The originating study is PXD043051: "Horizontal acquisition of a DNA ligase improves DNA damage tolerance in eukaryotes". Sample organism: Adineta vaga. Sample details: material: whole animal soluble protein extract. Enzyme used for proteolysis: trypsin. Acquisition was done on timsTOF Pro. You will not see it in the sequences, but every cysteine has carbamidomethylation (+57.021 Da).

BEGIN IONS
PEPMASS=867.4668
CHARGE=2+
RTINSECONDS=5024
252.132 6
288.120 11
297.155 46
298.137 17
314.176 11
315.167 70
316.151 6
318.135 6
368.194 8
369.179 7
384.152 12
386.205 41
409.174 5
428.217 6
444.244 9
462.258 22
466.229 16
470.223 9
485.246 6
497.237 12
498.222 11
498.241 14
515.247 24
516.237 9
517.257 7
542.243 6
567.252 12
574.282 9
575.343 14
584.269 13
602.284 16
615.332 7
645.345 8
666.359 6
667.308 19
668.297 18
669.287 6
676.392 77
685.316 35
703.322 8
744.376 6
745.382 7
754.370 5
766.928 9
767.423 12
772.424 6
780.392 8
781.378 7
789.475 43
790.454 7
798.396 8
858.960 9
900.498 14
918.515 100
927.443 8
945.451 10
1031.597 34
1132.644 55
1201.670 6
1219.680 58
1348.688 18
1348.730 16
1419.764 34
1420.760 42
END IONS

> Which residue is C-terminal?
Lysine, K.

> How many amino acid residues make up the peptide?
16 residues long.

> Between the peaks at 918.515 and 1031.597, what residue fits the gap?
Gap of 113.082 observed, consistent with residue mass 113.084 for leucine or isoleucine (L/I).

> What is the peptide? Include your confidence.
NSIAESTIEITIDSLK
How sure: very high
Lower-ranked matches: none

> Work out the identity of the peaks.
- y4, 462.258
- y5, 575.343
- y6, 676.392
- y7, 789.475
- y8, 918.515
- y9, 1031.597
- y10, 1132.644
- y11, 1219.680
- y12, 1348.730
- y13, 1419.764
- y14++, 766.928
- b3, 315.167
- b4, 386.205
- b5, 515.247
- b6, 602.284
- b7, 703.322
- b9, 945.451
- y4-H2O, 444.244
- y8-H2O, 900.498
- y11-H2O, 1201.670
- y12-NH3++, 666.359
- b3-H2O, 297.155
- b3-NH3, 298.137
- b4-H2O, 368.194
- b4-NH3, 369.179
- b5-H2O, 497.237
- b5-NH3, 498.222
- b6-H2O, 584.269
- b7-H2O, 685.316
- b8-H2O, 798.396
- b9-H2O, 927.443
- a6, 574.282
- parent-NH3++, 858.960
- int. AES, 288.120
- int. IDS, 316.151
- y14++ M+1, 767.423
- y13 M+1, 1420.760

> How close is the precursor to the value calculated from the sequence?
The calculated value is m/z 867.4620, and the resulting error is +5.5 ppm.

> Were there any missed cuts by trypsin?
No.

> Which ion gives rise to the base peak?
It is y8 at m/z 918.515: the last 8 residues (EITIDSLK), charge 1+.